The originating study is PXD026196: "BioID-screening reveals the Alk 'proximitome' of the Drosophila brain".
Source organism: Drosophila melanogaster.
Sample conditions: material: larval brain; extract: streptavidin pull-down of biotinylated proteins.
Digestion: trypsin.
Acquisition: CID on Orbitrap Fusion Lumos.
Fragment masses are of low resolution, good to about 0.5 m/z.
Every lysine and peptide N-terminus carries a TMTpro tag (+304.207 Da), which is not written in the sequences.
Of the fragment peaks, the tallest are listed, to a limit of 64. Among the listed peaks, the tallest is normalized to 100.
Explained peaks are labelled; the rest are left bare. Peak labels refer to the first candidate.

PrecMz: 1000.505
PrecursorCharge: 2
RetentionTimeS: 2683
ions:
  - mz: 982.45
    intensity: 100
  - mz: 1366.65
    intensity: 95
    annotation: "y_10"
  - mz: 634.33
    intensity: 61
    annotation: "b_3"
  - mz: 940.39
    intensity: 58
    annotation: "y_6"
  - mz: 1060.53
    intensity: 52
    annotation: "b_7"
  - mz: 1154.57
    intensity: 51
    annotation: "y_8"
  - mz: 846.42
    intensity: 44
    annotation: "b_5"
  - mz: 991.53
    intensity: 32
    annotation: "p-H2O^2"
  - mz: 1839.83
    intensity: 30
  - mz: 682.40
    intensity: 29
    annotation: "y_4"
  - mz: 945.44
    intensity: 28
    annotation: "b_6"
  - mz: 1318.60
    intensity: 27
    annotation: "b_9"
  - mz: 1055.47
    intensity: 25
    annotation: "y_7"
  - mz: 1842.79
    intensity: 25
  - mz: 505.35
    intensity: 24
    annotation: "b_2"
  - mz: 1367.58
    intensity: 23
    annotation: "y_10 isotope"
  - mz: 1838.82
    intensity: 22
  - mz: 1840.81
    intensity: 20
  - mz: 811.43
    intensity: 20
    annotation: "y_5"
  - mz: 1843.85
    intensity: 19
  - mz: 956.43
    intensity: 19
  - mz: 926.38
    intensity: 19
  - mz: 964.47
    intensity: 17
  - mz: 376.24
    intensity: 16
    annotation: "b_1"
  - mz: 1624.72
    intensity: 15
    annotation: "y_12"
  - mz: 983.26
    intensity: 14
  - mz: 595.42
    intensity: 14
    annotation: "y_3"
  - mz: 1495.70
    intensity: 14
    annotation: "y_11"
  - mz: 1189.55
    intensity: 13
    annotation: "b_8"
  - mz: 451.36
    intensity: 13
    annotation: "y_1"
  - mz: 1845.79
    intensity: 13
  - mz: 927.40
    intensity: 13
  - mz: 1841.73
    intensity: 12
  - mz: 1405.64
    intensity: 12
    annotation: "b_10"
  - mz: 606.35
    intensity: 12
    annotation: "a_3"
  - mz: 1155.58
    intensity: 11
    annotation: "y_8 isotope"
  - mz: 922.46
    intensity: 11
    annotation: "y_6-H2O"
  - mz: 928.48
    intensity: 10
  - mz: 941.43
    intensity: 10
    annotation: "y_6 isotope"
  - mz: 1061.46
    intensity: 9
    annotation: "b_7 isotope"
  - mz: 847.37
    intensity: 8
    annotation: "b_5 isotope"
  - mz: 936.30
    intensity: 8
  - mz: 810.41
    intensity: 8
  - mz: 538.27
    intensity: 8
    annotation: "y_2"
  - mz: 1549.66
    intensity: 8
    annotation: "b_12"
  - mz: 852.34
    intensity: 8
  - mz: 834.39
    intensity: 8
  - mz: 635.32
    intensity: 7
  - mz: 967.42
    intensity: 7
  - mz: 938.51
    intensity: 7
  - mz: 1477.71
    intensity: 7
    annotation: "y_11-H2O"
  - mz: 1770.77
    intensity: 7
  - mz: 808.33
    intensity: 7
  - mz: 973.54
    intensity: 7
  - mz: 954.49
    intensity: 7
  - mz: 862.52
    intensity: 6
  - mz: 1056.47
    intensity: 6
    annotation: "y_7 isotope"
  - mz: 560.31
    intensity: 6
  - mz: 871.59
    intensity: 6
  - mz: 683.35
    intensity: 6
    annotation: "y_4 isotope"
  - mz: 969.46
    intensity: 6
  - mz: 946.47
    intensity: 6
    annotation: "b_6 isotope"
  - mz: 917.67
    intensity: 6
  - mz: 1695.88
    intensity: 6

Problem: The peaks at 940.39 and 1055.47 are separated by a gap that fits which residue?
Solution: For a gap of 115.08, the match is aspartate (D), with residue mass 115.03.

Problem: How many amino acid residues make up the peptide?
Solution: 13 amino acid residues.

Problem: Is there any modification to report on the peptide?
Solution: No, none to report.

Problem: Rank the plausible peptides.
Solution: AEEPDVDEESGSK (99%)

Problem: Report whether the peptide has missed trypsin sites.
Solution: It has none.

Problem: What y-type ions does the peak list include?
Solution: y1, y2, y3, y4, y5, y6, y7, y8, y10, y11 and y12.

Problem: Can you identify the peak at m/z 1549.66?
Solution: m/z 1549.66 is assigned as b_12, that is, the first 12 residues (AEEPDVDEESGS), charge 1+.